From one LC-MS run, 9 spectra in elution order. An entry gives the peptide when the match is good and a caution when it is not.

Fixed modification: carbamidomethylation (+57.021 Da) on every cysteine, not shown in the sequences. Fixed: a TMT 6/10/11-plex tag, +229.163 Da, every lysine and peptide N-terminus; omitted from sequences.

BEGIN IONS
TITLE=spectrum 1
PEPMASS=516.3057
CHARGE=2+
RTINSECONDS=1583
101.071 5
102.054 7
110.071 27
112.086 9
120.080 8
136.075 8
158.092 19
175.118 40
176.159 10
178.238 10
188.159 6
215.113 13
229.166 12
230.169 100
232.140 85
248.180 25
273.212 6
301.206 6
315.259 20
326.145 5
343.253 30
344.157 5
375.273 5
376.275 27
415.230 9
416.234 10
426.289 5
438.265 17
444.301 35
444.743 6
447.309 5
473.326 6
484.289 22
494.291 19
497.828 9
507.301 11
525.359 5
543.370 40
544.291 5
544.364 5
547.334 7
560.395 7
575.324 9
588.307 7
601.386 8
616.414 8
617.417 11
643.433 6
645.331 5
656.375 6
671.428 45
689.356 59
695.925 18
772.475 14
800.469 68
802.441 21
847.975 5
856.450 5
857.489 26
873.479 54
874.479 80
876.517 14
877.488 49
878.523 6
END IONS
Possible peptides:
- ITVQEGR	0.80
Ions assigned: [(101.071, "imm(Q)"), (102.054, "imm(E)"), (112.086, "imm(R-NH3)"), (158.092, "y1-NH3"), (175.118, "y1"), (215.113, "y2-NH3"), (230.169, "whole tag"), (232.140, "y2"), (315.259, "a1"), (343.253, "b1"), (344.157, "y3-NH3"), (426.289, "b2-H2O"), (444.301, "b2"), (507.301, "prec-H2O^2"), (525.359, "b3-H2O"), (543.370, "b3"), (588.307, "y5"), (643.433, "a4"), (671.428, "b4"), (689.356, "y6"), (772.475, "a5"), (800.469, "b5"), (857.489, "b6")]

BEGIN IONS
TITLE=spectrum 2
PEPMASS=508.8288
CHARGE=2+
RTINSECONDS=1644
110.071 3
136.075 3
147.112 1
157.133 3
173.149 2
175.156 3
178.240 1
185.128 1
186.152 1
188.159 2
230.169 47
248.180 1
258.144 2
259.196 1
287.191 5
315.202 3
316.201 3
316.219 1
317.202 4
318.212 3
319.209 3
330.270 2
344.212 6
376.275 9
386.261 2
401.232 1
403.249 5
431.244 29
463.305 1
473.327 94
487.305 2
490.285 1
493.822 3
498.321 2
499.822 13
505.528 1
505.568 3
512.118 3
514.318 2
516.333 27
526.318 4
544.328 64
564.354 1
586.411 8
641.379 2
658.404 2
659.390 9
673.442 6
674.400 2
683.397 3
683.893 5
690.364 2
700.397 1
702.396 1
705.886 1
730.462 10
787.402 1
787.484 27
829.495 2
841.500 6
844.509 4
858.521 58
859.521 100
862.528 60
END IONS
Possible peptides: no peptide assigned

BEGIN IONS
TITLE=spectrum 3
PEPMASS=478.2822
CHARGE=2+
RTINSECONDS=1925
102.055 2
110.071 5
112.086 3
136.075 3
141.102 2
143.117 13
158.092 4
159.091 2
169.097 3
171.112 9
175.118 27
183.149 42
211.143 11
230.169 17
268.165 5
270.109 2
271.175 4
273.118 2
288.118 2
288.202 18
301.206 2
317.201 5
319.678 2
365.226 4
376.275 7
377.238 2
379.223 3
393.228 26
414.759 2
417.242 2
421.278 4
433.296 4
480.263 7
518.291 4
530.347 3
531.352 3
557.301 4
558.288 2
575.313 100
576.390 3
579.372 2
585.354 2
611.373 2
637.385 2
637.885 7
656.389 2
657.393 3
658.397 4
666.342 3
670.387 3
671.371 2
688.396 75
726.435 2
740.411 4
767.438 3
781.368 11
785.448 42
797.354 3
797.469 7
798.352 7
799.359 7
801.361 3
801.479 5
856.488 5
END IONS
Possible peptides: no reliable match

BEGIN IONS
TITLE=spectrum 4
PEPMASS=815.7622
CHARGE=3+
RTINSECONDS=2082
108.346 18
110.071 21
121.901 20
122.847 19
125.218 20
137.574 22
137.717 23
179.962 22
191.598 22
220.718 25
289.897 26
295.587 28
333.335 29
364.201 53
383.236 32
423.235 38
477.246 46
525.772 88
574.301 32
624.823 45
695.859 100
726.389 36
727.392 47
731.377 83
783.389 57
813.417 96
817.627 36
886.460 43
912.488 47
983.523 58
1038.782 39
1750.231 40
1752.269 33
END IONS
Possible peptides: not identified

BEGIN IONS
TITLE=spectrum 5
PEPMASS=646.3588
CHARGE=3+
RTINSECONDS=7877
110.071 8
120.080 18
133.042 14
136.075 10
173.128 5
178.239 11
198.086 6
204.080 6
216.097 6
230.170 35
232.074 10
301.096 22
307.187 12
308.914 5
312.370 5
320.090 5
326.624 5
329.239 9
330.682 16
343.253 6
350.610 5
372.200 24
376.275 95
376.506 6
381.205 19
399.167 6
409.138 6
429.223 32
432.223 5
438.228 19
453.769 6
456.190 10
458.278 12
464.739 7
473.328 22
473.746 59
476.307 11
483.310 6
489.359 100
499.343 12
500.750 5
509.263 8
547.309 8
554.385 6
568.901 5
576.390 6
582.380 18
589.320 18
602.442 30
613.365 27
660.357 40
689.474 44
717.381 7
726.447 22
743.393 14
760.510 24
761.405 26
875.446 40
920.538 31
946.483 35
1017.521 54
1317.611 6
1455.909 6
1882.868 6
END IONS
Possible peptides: no peptide assigned

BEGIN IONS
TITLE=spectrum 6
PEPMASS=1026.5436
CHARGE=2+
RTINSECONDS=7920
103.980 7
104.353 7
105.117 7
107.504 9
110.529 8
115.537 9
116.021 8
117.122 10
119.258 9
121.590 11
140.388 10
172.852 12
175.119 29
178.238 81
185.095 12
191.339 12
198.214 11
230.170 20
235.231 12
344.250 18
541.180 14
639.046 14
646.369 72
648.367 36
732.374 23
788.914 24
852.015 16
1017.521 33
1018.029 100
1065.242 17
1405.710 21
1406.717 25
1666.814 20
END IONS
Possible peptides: unidentified

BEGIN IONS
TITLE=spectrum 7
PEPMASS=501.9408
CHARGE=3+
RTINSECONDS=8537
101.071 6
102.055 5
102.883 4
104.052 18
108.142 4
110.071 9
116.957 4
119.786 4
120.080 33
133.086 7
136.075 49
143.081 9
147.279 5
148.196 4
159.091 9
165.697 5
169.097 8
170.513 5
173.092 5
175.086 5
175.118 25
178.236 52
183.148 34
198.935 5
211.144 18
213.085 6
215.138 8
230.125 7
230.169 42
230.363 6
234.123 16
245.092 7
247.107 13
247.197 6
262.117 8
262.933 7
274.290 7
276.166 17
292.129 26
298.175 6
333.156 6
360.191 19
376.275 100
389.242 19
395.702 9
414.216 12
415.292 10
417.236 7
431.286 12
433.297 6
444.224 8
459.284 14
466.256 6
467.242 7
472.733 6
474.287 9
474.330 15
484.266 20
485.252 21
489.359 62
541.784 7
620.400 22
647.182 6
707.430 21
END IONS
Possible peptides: no reliable match

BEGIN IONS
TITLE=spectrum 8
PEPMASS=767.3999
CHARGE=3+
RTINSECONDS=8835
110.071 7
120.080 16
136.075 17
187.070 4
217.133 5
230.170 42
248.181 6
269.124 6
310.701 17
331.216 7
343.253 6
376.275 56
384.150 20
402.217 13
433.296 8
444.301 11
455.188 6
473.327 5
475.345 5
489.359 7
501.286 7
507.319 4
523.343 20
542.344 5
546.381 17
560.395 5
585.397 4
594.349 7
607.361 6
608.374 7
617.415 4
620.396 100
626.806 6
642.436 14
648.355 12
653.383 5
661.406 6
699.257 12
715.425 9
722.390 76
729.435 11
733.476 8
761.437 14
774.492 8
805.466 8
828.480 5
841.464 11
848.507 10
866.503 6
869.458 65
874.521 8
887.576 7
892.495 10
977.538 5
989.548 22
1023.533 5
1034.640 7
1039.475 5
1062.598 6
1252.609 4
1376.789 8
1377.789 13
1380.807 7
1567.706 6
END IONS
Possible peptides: unidentified
Seems to contain ions of: GDVFLLDLGK, 2+, precursor 767.97. Ions: y1 376.275, b2 402.217, y2 433.296, b3 501.286, y3 546.381, b4 648.355, y4 661.406, b5 761.437, y5 774.492, b6 874.521, y6 887.576, b7 989.548, y7 1034.640

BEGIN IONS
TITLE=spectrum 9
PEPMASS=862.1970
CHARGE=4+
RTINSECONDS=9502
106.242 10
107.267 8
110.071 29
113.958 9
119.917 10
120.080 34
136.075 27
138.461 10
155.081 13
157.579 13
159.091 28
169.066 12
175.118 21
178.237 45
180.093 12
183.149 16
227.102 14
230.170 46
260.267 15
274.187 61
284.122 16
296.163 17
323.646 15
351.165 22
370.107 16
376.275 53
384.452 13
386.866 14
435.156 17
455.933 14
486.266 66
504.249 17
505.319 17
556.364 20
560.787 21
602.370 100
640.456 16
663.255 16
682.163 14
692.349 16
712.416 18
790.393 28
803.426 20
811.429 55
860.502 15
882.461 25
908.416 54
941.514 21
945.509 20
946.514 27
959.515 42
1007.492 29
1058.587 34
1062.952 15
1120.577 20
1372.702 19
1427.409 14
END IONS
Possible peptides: unidentified

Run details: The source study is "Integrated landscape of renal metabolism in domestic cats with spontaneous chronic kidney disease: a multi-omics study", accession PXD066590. The origin of the sample is Felis catus. Sample details: material: kidney cortex. Digestion: trypsin. Instrument for these spectra: Orbitrap Fusion Lumos.